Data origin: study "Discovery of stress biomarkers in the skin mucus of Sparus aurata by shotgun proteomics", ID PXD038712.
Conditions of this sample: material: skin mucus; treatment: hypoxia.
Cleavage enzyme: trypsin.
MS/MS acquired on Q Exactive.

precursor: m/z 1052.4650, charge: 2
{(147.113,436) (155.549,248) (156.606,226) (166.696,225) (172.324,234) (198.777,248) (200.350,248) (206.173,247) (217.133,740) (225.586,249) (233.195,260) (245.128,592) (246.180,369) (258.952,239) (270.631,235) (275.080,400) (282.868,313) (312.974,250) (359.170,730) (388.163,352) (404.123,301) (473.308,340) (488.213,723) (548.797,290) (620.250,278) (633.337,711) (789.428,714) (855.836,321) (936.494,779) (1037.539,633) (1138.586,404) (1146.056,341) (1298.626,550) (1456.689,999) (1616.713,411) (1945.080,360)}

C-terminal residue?
Lysine (K)

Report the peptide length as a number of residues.
Peptide length = 18 residues.

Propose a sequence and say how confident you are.
PFNEC(+57.02)GTC(+57.02)TTFGVC(+57.02)NIVK 99%

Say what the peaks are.
147.113 = y1; 217.133 = a2; 245.128 = b2; 246.180 = y2; 275.080 = C(+57.02)N internal; 359.170 = b3; 388.163 = C(+57.02)NI internal; 404.123 = NEC(+57.02) internal; 473.308 = y4; 488.213 = b4; 633.337 = y5; 789.428 = y7; 936.494 = y8; 1037.539 = y9; 1138.586 = y10; 1298.626 = y11; 1456.689 = y13; 1616.713 = y14

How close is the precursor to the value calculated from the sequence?
Calculated m/z: 1052.4685; error: -3.3 ppm.